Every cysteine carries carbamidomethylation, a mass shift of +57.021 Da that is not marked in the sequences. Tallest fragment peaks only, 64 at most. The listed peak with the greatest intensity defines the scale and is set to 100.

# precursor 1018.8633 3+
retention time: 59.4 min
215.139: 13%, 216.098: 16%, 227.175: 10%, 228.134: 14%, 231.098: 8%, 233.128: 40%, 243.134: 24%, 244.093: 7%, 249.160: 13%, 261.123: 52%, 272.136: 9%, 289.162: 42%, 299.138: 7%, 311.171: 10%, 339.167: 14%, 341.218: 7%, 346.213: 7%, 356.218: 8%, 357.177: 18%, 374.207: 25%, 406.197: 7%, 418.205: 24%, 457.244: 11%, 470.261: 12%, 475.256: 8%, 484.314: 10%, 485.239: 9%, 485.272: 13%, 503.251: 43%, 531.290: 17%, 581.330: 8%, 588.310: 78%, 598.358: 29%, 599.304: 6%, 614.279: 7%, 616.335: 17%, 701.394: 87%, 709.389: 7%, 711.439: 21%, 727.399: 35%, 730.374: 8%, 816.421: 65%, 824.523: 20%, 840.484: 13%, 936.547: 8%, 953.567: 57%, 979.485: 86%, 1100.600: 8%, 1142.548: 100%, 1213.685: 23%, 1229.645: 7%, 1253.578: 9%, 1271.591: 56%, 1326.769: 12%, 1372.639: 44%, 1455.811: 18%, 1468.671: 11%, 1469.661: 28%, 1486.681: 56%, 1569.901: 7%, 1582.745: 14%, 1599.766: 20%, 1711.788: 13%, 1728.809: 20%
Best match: LIKENLLEPYIELNTEYYDLGLENR
Match probability: 99%
Modifications: none
Calculated monoisotopic mass: 3053.5597 Da
Precursor mass error: +2.7 ppm
Intensity explained: 90%
Fragment assignments:
mz,ion
215.139,internal LE-CO
216.098,internal NT
227.175,b(2)
228.134,internal NL
231.098,internal TE
233.128,internal PY-CO
243.134,internal LE
244.093,internal EN
261.123,internal PY
272.136,y(2)-NH3
289.162,y(2)
339.167,internal ENL-H2O
341.218,internal NLL
356.218,internal LLE
357.177,internal ENL
374.207,internal PYI
406.197,internal YIE
418.205,y(3)
470.261,internal ENLL
484.314,b(4)
485.272,internal IKEN
503.251,internal LEPY
531.290,y(4)
581.330,b(5)-NH3
588.310,y(5)
598.358,b(5)
616.335,internal PYIEL
701.394,y(6)
711.439,b(6)
730.374,internal PYIELN
816.421,y(7)
824.523,b(7)
936.547,b(8)-NH3
953.567,b(8)
979.485,y(8)
1142.548,y(9)
1213.685,b(10)
1253.578,y(10)-H2O
1271.591,y(10)
1326.769,b(11)
1372.639,y(11)
1455.811,b(12)
1468.671,y(12)-H2O
1469.661,y(12)-NH3
1486.681,y(12)
1582.745,y(13)-NH3
1599.766,y(13)
1711.788,y(14)-NH3
1728.809,y(14)

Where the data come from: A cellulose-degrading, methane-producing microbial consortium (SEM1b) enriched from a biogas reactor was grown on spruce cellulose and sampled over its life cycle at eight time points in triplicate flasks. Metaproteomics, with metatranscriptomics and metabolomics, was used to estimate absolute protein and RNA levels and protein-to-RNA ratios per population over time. Experimental condition: organism: SEM1b microbial consortium (Ruminiclostridium thermocellum, Coprothermobacter proteolyticus, Methanothermobacter thermautotrophicus and others); material: cells from culture; medium: spruce cellulose medium; time: 23 h. Digestion was done with trypsin. The peptide ions were fragmented by HCD; the mass spectrometer was Q Exactive.